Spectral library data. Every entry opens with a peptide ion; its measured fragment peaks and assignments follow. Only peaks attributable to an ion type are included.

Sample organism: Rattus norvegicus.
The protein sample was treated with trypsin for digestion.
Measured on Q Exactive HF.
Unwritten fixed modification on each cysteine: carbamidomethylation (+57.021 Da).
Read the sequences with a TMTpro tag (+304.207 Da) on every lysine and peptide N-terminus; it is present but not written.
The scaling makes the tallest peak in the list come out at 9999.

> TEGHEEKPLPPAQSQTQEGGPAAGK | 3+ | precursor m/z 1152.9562
• 305.214	564 whole tag
• 394.208	444 int(PPAQ)
• 451.319	749 y(1)
• 508.341	2234 y(2)
• 535.304	529 b(2)
• 579.378	1492 y(3)
• 701.387	427 b(7)-H2O^2
• 729.385	808 b(4)
• 747.468	2346 y(5)
• 804.489	1285 y(6)
• 858.427	1007 b(5)
• 861.511	3098 y(7)
• 987.470	1448 b(6)
• 990.554	1417 y(8)
• 1101.587	436 y(9)-NH3
• 1347.716	380 y(11)
• 1355.695	480 b(20)^2
• 1391.777	941 a(7)
• 1419.772	5927 b(7)
• 1434.750	867 y(12)
• 1516.825	1432 b(8)
• 1601.913	3347 a(9)
• 1611.898	573 b(9)-H2O
• 1629.908	9999 b(9)
• 1726.961	648 b(10)
• 1730.897	742 y(15)
• 1809.930	1326 y(16)-H2O
• 1827.950	8134 y(16)
• 1895.050	887 b(12)
• 2023.109	1239 b(13)
• 2038.089	400 y(18)
• 2238.205	990 b(15)
• 2321.235	407 b(16)-H2O
• 2339.249	451 b(16)
• 2439.314	533 a(17)
• 2467.306	643 b(17)
• 2596.350	803 b(18)
• 2653.370	411 b(19)
• 2949.527	375 b(23)
Confidence in the match: 0.99

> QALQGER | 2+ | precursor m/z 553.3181
• 112.087	263 imm R-NH3
• 157.108	101 y(1)-H2O
• 158.092	403 y(1)-NH3
• 175.119	2002 y(1)
• 287.135	106 y(2)-NH3
• 305.215	247 whole tag
• 344.156	253 y(3)-NH3
• 361.183	231 y(3)
• 405.279	126 a(1)
• 433.273	745 b(1)
• 472.215	329 y(4)-NH3
• 489.241	166 y(4)
• 504.310	1107 b(2)
• 544.316	203 precursor-H2O^2
• 589.400	213 a(3)
• 602.327	240 y(5)
• 617.394	1053 b(3)
• 656.338	106 y(6)-NH3
• 673.362	564 y(6)
• 745.453	645 b(4)
• 802.475	309 b(5)
• 903.524	129 a(6)
• 931.518	279 b(6)
• 1105.622	9999 precursor
Confidence in the match: 0.99

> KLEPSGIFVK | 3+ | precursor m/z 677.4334
• 120.081	832 imm F
• 305.214	1793 whole tag
• 451.320	7170 y(1)
• 550.388	2749 y(2)
• 610.879	2732 b(6)^2
• 697.456	4735 y(3)
• 737.516	2506 b(1)
• 810.541	638 y(4)
• 850.600	2082 b(2)
• 867.561	1452 y(5)
• 951.648	1912 a(3)
• 954.594	924 y(6)
• 979.643	8120 b(3)
• 1051.646	6506 y(7)
• 1163.724	1246 b(5)
• 1180.689	1071 y(8)
• 1220.749	762 b(6)
• 1293.775	1379 y(9)
• 1305.838	2737 a(7)
• 1333.833	4869 b(7)
• 1452.907	1028 a(8)
• 1480.902	3895 b(8)
• 1579.970	1804 b(9)
• 2030.282	9999 precursor
Confidence in the match: 0.99

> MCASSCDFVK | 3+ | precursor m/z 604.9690
• 120.081	5756 imm F
• 147.076	168 int(SS-CO)
• 157.061	660 int(SS-H2O)
• 175.071	276 int(SS)
• 230.059	370 int(SC-H2O)
• 235.107	660 int(DF-CO)
• 248.070	538 int(SC)
• 263.102	215 int(DF)
• 276.065	1485 int(CD)
• 305.214	616 whole tag
• 363.096	973 int(SCD)
• 408.259	346 a(1)
• 423.133	394 int(CDF)
• 436.254	2514 b(1)
• 450.128	308 int(SSCD)
• 451.319	9999 y(1)
• 550.388	5595 y(2)
• 568.290	482 a(2)
• 596.285	3752 b(2)
• 639.327	964 a(3)
• 667.322	4907 b(3)
• 697.456	1761 y(3)
• 726.359	775 a(4)
• 736.343	2173 b(4)-H2O
• 754.354	4167 b(4)
• 812.482	1097 y(4)
• 813.391	528 a(5)
• 823.375	1911 b(5)-H2O
• 841.385	1843 b(5)
• 972.514	265 y(5)
• 973.422	227 a(6)
• 1001.416	272 b(6)
• 1098.434	178 b(7)-H2O
• 1116.443	4585 b(7)
• 1235.517	248 a(8)
• 1263.511	275 b(8)
Confidence in the match: 0.99

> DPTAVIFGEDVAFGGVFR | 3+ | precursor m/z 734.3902
• 120.081	2690 imm F
• 158.092	167 y(1)-NH3
• 175.119	810 y(1)
• 177.102	120 int(FG-CO)
• 187.071	203 int(GE)
• 205.097	440 int(FG)
• 233.165	358 int(IF-CO)
• 245.076	166 int(ED)
• 261.158	268 int(IF)
• 262.118	111 int(FGG)
• 302.098	482 int(GED)
• 305.161	511 y(2)-NH3
• 305.214	126 whole tag
• 318.181	193 int(IFG)
• 322.187	380 y(2)
• 334.139	349 int(FGE)
• 361.187	133 int(FGGV)
• 404.229	202 y(3)-NH3
• 420.241	2380 b(1)
• 449.166	974 int(FGED)
• 478.277	499 y(4)
• 518.271	146 y(5)-NH3
• 535.298	1697 y(5)
• 600.331	1833 b(3)-H2O
• 661.383	514 a(4)
• 665.339	138 y(6)-NH3
• 671.367	2047 b(4)-H2O
• 682.367	2607 y(6)
• 689.378	8031 b(4)
• 736.378	155 y(7)-NH3
• 753.404	3886 y(7)
• 760.452	714 a(5)
• 788.446	9999 b(5)
• 852.472	2431 y(8)
• 873.535	157 a(6)
• 901.530	3586 b(6)
• 967.499	1861 y(9)
• 1048.600	424 b(7)
• 1078.530	168 y(10)-H2O
• 1096.542	1152 y(10)
• 1105.620	185 b(8)
• 1135.549	270 y(11)-H2O
• 1153.563	4336 y(11)
• 1234.672	826 b(9)
• 1282.617	217 y(12)-H2O
• 1300.631	3354 y(12)
• 1349.690	224 b(10)
• 1413.716	629 y(13)
Confidence in the match: 0.99